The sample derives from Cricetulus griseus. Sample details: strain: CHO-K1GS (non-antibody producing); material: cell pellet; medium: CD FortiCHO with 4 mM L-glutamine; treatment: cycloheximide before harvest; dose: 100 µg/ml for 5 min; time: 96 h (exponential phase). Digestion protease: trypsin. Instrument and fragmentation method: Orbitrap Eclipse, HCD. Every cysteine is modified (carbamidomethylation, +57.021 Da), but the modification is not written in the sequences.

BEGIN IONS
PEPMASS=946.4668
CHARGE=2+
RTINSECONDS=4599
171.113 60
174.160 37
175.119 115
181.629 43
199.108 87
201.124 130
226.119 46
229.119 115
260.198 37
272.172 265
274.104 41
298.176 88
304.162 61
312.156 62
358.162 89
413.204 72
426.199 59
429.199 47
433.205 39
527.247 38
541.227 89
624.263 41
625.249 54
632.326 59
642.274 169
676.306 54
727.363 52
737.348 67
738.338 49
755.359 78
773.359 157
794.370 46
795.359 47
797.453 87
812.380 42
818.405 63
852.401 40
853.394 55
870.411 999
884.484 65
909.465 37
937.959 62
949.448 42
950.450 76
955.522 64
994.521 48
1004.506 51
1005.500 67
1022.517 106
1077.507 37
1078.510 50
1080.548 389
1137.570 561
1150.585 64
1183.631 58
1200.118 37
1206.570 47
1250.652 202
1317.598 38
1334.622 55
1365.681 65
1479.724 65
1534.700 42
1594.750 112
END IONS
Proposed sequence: TPVDNDLGPLPPGWEER (confidence 0.99)
Molecular formula: C84H126N22O28; Mass error: +4.1 ppm; Intensity explained: 73%; Backbone bonds with an ion: 13 of 16; Observed mass: 1890.919 Da; Residues the ladder does not order: T1-P2, P9-L10, G13-W14
Assignments: [(175.119, "y1"), (304.162, "y2"), (433.205, "y3"), (676.306, "y5"), (773.359, "y6"), (870.411, "y7"), (1080.548, "y9"), (1137.570, "y10"), (1250.652, "y11"), (1365.681, "y12"), (1479.724, "y13"), (1594.750, "y14"), (199.108, "b2"), (298.176, "b3"), (413.204, "b4"), (527.247, "b5"), (642.274, "b6"), (755.359, "b7"), (812.380, "b8"), (1022.517, "b10"), (852.401, "y7-H2O"), (624.263, "b6-H2O"), (625.249, "b6-NH3"), (737.348, "b7-H2O"), (738.338, "b7-NH3"), (794.370, "b8-H2O"), (795.359, "b8-NH3"), (1004.506, "b10-H2O"), (171.113, "a2"), (727.363, "a7"), (994.521, "a10"), (937.959, "prec-NH3^2"), (201.124, "internal DL-CO"), (229.119, "internal DL"), (312.156, "internal PVD"), (426.199, "internal PVDN"), (541.227, "internal PVDND")]
Likely also present: LPQTVTTLSDVEDQKDLASPVSPELR, 3+, precursor 946.83. Ions: y7 797.453, y8 884.484, y9 955.522, y11 1183.631